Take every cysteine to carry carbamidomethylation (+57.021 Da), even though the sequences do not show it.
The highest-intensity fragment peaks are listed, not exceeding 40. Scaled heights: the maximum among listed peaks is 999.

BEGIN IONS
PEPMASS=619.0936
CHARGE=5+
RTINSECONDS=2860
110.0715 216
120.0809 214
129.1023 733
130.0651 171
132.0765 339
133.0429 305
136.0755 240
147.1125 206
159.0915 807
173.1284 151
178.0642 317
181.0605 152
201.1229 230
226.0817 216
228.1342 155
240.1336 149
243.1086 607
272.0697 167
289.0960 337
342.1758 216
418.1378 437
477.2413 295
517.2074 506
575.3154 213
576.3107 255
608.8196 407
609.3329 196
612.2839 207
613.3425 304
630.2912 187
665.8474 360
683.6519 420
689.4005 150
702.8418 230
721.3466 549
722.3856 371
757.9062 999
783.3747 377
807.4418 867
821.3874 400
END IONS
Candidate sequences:
#1 CQEVINWLDRNQMAEKDEYEHKQK (confidence 0.90)
Modified residues: only the fixed ones
Formula: C131H203N39O44S2
Error: +0.9 ppm
Protein: Heat shock-related 70 kDa protein 2 (HSPA2, P54652)
Protein positions: 577-600
Precursor neutral mass: 3090.432 Da
Residues whose order the peaks leave open: C1-Q2, D9-M13, A14-Q23
Matched peaks: 110.0715 H immonium, 129.1023 y1-H2O, 133.0429 a1, 136.0755 Y immonium, 147.1125 y1, 159.0915 W immonium, 228.1342 internal IN, 243.1086 internal NQ, 272.0697 b2-NH3, 289.0960 b2, 418.1378 b3, 517.2074 b4, 612.2839 b5-H2O, 630.2912 b5, 683.6519 y16^3, 702.8418 y11^2, 721.3466 y17^3, 783.3747 y18^3, 821.3874 y19^3

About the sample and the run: Taxonomy: Homo sapiens. Experimental condition: material: ejaculated spermatozoa. The peptides come from proteins digested with trypsin. The data were collected using HCD fragmentation.